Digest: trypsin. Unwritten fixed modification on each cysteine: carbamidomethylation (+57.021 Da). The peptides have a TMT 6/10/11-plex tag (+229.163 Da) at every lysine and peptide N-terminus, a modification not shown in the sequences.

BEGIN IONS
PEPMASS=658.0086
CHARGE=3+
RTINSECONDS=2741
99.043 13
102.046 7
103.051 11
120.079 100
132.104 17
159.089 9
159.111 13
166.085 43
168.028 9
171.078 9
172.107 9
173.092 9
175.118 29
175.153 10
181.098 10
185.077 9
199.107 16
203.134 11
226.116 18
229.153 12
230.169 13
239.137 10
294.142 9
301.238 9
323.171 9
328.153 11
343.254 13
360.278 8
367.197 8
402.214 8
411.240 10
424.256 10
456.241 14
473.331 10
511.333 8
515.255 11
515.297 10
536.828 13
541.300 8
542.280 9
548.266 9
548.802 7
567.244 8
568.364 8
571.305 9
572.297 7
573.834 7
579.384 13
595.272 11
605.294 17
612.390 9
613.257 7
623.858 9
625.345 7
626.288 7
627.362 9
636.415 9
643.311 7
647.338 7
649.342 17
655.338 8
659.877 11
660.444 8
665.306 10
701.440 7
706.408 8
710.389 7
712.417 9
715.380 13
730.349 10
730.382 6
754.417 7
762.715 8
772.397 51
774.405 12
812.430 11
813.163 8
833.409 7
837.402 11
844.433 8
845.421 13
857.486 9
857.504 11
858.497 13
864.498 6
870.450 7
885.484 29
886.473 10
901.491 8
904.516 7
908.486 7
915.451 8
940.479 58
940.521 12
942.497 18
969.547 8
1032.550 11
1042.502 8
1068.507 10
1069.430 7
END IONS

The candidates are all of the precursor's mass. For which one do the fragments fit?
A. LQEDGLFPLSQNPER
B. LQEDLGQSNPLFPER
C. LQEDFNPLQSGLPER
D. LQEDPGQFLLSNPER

Select A (LQEDGLFPLSQNPER).

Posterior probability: 0.90
Peak identities:
y1	175.118
y4	515.255
y5	643.311
y6	730.349
y8	940.479
b1	343.254
b4	715.380
b5	772.397
b6	885.484
b7	1032.550
y5-17	626.288
a6	857.486
imm F	120.079
tag ion	230.169